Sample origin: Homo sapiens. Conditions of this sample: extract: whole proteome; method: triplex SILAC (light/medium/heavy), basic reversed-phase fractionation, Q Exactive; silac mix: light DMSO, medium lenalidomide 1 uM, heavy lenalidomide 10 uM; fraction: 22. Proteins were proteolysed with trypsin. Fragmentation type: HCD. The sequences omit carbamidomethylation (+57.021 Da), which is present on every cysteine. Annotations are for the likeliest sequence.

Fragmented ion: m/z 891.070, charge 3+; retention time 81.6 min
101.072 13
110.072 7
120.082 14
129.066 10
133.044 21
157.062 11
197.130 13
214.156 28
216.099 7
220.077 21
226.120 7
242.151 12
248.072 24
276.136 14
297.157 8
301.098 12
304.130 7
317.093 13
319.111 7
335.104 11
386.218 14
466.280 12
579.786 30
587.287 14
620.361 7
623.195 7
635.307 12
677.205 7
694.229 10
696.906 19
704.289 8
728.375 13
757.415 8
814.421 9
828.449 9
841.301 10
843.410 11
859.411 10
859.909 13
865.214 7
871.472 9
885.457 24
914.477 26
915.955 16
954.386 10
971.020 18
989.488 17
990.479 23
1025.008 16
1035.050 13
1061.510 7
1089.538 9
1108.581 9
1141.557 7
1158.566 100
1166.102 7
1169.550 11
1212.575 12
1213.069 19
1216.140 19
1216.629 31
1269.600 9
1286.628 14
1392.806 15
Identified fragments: 1158.566 [y9], 579.786 [y9 2+], 214.156 [int(LQ-CO)], 248.072 [b2], 990.479 [y7], 220.077 [a2], 133.044 [a1], 1213.069 [y20 2+ iso1], 989.488 [y16 2+], 915.955 [y15 2+], 1025.008 [y17 2+], 120.082 [Imm-F], 1286.628 [y10], 728.375 [y5], 101.072 [Imm-Q], 317.093 [b3-H2O], 859.909 [y14 2+ iso1], 301.098 [int(CAS-H2O)], 466.280 [y3], 635.307 [y10-NH3 2+], 242.151 [int(LQ)], 1212.575 [y20 2+], 843.410 [y6], 335.104 [b3], 954.386 [b8], 859.411 [y14 2+], 841.301 [b7], 694.229 [b6], 1269.600 [y10-NH3], 297.157 [int(QPA)], 677.205 [b6-NH3], 319.111 [int(CAS)], 226.120 [int(QP)], 1061.510 [y8], 623.195 [b5]
Proposed sequence: CSSCQAFLCASLQPAFDFDRYK
Confidence: 99%
Elemental formula: C116H171N31O36S3
Theoretical neutral mass: 2670.1665 Da
From protein: Zinc finger C3HC-type protein 1 (ZC3HC1, Q86WB0)
Protein positions: 117-138
Species: Homo sapiens